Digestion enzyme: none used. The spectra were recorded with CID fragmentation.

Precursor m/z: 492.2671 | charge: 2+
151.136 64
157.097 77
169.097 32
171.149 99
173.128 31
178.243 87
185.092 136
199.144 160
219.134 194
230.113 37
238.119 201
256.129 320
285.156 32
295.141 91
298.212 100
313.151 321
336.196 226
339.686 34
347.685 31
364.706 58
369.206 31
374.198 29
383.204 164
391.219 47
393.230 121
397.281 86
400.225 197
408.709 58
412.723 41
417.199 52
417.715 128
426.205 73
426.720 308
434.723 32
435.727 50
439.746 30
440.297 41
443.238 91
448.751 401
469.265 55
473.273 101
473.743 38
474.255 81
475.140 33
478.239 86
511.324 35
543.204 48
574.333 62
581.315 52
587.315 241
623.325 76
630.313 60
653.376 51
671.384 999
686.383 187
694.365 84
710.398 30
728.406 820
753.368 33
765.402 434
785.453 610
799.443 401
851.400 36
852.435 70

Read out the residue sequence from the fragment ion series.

With a charge of 2+, the precursor at m/z 492.2671 amounts to 982.520 Da as a neutral molecule.

y fragments, read from the C-terminus, starting with one water and one proton (19.018):
y2 219.134: +200.116 = a gap that could be L/I + S, or T + V
y 574.333: +355.199 = residues left unassigned
y 671.384: +97.051 = P
y 728.406: +57.022 = G
y 799.443: +71.037 = A
What remains between the final y ion and the whole peptide (MH+)? 184.08 = a gap that could be P + S

b series, read from the N-terminus, beginning at a proton (1.007):
b2 185.092: +184.085 = a gap that could be P + S
b3 256.129: +71.037 = A
b4 313.151: +57.022 = G
b 623.325: +310.174 = residues left unassigned
b 694.365: +71.040 = A
b 765.402: +71.037 = A
b 852.435: +87.033 = S
Spacing between the final b ion and MH+ minus water: 113.08 = L/I

Between the cleavages of b 623.325 and y 574.333, by the precursor mass: 213.12 = a gap that could be G + R, or N + V

Combined: [184.085]AGP[213.12]AASL. These steps give only the mass of each gap. Each L may be isoleucine.

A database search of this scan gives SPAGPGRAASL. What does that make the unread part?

- SP: calculated 184.085, observed 184.085
- GR: calculated 213.123, observed 213.12
Its calculated mass is 982.520 Da, and the precursor gives 982.520.

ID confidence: 99%
Ions assigned: 671.384: y7, 728.406: y8, 765.402: b9, 799.443: y9, 448.751: y10²⁺, 313.151: b4, 256.129: b3, 426.720: b10²⁺, 336.196: y7²⁺, 238.119: b3-H2O, 400.225: y9²⁺, 219.134: y2, 383.204: b9²⁺, 185.092: b2, 417.715: b10-H2O²⁺, 295.141: b4-H2O, 694.365: b8, 157.097: a2, 623.325: b7, 852.435: b10, 574.333: y6, 364.706: y8²⁺, 653.376: y7-H2O, 391.219: y9-H2O²⁺, 230.113: internal-AAS, 285.156: a4, 169.097: internal-PA, 347.685: b8²⁺, 439.746: y10-H2O²⁺, 710.398: y8-H2O, 374.198: b9-H2O²⁺